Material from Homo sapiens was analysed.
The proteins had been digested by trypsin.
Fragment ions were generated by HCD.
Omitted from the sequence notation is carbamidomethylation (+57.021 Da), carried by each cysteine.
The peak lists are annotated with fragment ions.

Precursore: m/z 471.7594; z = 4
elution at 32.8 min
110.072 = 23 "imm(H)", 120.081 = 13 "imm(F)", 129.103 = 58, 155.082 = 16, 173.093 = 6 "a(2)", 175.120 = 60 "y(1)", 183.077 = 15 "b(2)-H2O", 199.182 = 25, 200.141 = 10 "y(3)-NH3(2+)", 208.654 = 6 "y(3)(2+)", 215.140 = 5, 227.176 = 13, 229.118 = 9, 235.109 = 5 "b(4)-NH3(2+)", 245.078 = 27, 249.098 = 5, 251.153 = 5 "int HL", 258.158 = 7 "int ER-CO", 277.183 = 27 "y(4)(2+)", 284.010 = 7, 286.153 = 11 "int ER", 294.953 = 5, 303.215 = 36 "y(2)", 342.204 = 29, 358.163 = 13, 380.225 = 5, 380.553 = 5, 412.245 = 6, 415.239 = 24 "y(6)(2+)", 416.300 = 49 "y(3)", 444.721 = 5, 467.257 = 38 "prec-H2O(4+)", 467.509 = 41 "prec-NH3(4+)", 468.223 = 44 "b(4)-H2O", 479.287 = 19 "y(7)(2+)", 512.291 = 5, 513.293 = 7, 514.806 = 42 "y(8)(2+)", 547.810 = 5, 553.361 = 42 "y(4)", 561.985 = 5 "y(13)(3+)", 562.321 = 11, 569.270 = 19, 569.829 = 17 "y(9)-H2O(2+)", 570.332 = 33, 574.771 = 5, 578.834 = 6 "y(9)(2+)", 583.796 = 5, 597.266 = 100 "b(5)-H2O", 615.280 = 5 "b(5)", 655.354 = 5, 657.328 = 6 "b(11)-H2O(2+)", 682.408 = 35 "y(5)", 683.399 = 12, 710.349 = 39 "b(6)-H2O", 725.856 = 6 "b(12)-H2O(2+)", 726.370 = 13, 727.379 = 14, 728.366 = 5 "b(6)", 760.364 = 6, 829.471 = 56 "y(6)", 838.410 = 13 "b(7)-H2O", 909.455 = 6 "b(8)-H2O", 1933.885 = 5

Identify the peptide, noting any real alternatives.
1. EAERELQAKFEHLKR: very strong

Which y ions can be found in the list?
y1, y2, y3, y4, y5, y6, y7, y8, y9 and y13.